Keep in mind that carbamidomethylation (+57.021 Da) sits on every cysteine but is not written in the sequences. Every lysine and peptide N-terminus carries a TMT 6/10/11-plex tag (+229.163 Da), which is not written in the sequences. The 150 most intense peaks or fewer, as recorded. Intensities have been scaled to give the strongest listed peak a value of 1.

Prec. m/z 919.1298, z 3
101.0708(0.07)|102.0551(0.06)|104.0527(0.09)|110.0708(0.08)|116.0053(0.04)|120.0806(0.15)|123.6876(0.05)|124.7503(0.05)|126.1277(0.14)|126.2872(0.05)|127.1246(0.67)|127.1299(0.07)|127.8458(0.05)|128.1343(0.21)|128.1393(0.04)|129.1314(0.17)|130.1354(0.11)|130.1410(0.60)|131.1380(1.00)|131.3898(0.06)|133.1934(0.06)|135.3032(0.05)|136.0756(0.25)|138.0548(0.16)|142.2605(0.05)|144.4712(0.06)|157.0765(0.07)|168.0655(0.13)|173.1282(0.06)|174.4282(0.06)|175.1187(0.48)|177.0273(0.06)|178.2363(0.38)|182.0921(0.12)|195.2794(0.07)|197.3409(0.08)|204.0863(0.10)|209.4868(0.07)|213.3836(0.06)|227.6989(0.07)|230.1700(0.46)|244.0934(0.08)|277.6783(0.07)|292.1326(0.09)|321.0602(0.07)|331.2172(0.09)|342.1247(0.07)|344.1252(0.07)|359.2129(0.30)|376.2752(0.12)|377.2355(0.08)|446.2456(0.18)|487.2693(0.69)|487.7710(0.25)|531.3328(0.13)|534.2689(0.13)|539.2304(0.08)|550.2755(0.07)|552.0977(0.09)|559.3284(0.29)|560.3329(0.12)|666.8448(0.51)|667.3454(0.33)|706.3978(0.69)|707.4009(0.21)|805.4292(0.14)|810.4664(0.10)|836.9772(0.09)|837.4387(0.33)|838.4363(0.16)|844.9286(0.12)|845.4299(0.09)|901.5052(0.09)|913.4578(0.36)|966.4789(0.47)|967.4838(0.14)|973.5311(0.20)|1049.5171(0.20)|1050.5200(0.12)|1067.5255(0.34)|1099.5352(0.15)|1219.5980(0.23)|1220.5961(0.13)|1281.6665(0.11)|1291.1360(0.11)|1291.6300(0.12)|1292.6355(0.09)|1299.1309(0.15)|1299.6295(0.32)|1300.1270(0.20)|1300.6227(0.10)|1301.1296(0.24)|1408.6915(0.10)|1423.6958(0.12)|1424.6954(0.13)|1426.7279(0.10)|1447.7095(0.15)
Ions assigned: 175.1187 -> y(1) +R; 810.4664 -> y(4) +YKD; 973.5311 -> y(5) +Y; 487.2693 -> y(5)++; 1219.5980 -> y(7) +MD; 666.8448 -> y(8)++ +I; 1447.7095 -> y(9) +D; 844.9286 -> y(11)++ +LQ; 359.2129 -> b(1) +E; 446.2456 -> b(2) +S; 559.3284 -> b(3) +I; 706.3978 -> b(4) +F; 837.4387 -> b(5) +M; 966.4789 -> b(6) +E; 1067.5255 -> b(7) +T; 1423.6958 -> b(10) +LQD; 1291.1360 -> b(17)++; 1049.5171 -> b(7)-H2O; 331.2172 -> a(1); 531.3328 -> a(3); 913.4578 -> parent-NH3+++; 244.0934 -> internal-QD; 101.0708 -> Imm-Q; 102.0551 -> Imm-E; 104.0527 -> Imm-M; 120.0806 -> Imm-F; 136.0756 -> Imm-Y; 230.1700 -> cleaved tag; 126.1277 -> tag reporter; 127.1246 -> tag reporter; 127.1299 -> tag reporter; 128.1343 -> tag reporter; 128.1393 -> tag reporter; 129.1314 -> tag reporter; 130.1354 -> tag reporter; 130.1410 -> tag reporter; 131.1380 -> tag reporter; 487.7710 -> y(5)++ isotope; 560.3329 -> b(3) isotope; 667.3454 -> y(8)++ isotope; 707.4009 -> b(4) isotope; 838.4363 -> b(5) isotope; 845.4299 -> y(11)++ isotope; 967.4838 -> b(6) isotope; 1050.5200 -> b(7)-H2O isotope; 1220.5961 -> y(7) isotope; 1291.6300 -> b(17)++ isotope; 1424.6954 -> b(10) isotope
Matches:
1. ESIFMETLQDIMDYYKDR (99%)
Modifications: only the fixed ones
Elemental formula: C117[13C]8H193N25[15N]2O38S2
Calculated mass: 2754.3650 Da
Error: +0.9 ppm
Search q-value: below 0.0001
Protein match: Ig-like domain-containing protein (AZGP1, A0ABI7WDX1)
Residues: 94-111
Measured neutral mass: 2754.368 Da

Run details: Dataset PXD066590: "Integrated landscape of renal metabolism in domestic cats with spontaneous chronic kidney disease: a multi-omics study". Taxon: Felis catus. Experimental condition: material: kidney medulla. The protease here was trypsin. These spectra were measured on Orbitrap Fusion Lumos.